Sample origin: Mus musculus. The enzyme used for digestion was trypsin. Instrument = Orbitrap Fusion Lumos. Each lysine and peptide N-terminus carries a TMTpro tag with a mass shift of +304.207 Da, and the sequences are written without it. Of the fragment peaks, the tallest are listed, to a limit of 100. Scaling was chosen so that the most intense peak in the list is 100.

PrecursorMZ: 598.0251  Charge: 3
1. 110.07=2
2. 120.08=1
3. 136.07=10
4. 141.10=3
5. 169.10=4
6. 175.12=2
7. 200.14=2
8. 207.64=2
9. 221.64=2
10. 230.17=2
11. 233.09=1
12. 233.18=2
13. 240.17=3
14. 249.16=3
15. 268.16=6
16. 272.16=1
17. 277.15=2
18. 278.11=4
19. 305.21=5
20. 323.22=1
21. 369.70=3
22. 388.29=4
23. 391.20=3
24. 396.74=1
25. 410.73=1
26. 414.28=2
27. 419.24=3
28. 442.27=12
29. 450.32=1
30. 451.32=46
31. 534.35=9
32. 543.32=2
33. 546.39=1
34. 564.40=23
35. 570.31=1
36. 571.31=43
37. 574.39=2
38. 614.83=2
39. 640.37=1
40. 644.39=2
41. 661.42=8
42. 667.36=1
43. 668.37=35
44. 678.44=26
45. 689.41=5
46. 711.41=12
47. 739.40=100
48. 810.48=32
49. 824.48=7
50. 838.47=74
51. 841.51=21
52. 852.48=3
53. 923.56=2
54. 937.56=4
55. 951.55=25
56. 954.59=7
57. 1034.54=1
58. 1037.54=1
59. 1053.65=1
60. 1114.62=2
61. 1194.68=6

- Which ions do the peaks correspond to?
  451.32  y1 +K
564.40  y2 +L
678.44  y3 +N
841.51  y4 +Y
954.59  y5 +L
1053.65  y6 +V
442.27  b1 +H
221.64  b1(2+)
571.31  b2 +E
668.37  b3 +P
739.40  b4 +A
838.47  b5 +V
951.55  b6 +L
1114.62  b7 +Y
614.83  b8(2+) +N
546.39  y2-18
661.42  y3-17
824.48  y4-17
937.56  y5-17
277.15  b2-18(2+)
410.73  b5-18(2+)
414.28  a1
543.32  a2
640.37  a3
711.41  a4
810.48  a5
923.56  a6
141.10  internal-PA-28
169.10  internal-PA
268.16  internal-PAV
278.11  internal-YN
391.20  internal-LYN
110.07  immonium H
136.07  immonium Y
305.21  intact tag

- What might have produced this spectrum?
  HEPAVLYNLK
Reliability: almost certain

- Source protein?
  Myosin-2 (Myh2, G3UW82), residues 98 to 107; it is shared, with other genes numbering 5.

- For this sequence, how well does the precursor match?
  We calculate m/z 598.0253, so the error is -0.3 ppm.

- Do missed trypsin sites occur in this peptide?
  It has none.